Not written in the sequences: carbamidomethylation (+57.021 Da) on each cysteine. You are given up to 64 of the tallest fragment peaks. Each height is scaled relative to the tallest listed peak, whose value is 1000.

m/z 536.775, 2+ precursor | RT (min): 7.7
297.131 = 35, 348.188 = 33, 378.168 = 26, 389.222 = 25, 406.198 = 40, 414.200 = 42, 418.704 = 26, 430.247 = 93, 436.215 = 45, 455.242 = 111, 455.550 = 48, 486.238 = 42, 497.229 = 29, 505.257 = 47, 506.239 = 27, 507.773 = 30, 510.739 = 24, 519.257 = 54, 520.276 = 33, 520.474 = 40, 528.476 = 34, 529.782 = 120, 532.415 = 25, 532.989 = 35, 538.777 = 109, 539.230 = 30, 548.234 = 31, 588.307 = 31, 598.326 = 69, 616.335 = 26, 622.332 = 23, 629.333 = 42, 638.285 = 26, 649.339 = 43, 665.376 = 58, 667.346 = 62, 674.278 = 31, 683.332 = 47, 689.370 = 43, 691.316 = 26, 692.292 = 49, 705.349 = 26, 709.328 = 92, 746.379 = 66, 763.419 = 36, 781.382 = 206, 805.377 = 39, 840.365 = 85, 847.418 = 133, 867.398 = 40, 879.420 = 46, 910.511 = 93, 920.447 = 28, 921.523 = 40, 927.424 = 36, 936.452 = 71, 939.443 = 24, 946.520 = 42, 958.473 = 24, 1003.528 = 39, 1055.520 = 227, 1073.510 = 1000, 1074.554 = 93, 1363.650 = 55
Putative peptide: YKNFATSNK
Probability: 90%
Other possibilities: -
Molecular formula: C48H73N13O15
Theoretical neutral mass: 1071.5349 Da
Matched intensity: 11%
Cleavages seen: 5 of 8
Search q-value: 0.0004
From protein: Apolipoprotein B-100 (APOB, P04114)
Protein positions: 1578-1586
Order not shown by the fragments: A5-T6, S7-K9
Assigned peaks:
297.131 = 35 [?], 348.188 = 33 [y3], 378.168 = 26 [?], 389.222 = 25 [?], 406.198 = 40 [?], 414.200 = 42 [?], 418.704 = 26 [?], 430.247 = 93 [?], 436.215 = 45 [?], 455.242 = 111 [y8(2+)], 455.550 = 48 [?], 486.238 = 42 [?], 497.229 = 29 [?], 505.257 = 47 [?], 506.239 = 27 [?], 507.773 = 30 [?], 510.739 = 24 [?], 519.257 = 54 [?], 520.276 = 33 [y5], 520.474 = 40 [?], 528.476 = 34 [?], 529.782 = 120 [?], 532.415 = 25 [?], 532.989 = 35 [?], 538.777 = 109 [?], 539.230 = 30 [?], 548.234 = 31 [?], 588.307 = 31 [?], 598.326 = 69 [?], 616.335 = 26 [?], 622.332 = 23 [?], 629.333 = 42 [?], 638.285 = 26 [?], 649.339 = 43 [y6-H2O], 665.376 = 58 [?], 667.346 = 62 [y6], 674.278 = 31 [?], 683.332 = 47 [?], 689.370 = 43 [?], 691.316 = 26 [?], 692.292 = 49 [?], 705.349 = 26 [?], 709.328 = 92 [?], 746.379 = 66 [?], 763.419 = 36 [?], 781.382 = 206 [y7], 805.377 = 39 [?], 840.365 = 85 [?], 847.418 = 133 [?], 867.398 = 40 [?], 879.420 = 46 [?], 910.511 = 93 [?], 920.447 = 28 [?], 921.523 = 40 [?], 927.424 = 36 [?], 936.452 = 71 [?], 939.443 = 24 [?], 946.520 = 42 [?], 958.473 = 24 [?], 1003.528 = 39 [?], 1055.520 = 227 [?], 1073.510 = 1000 [?], 1074.554 = 93 [?], 1363.650 = 55 [?]
Probable second peptide in the scan: HGSNIEAMSK/2 at m/z 537.26, with b6 638.285, b7 709.328, b8 840.365, y8 879.420, y9 936.452

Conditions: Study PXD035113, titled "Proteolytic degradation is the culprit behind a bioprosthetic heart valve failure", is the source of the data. In terms of species, the sample is from Homo sapiens. Protease used: trypsin. The experiment used maXis as its mass spectrometer.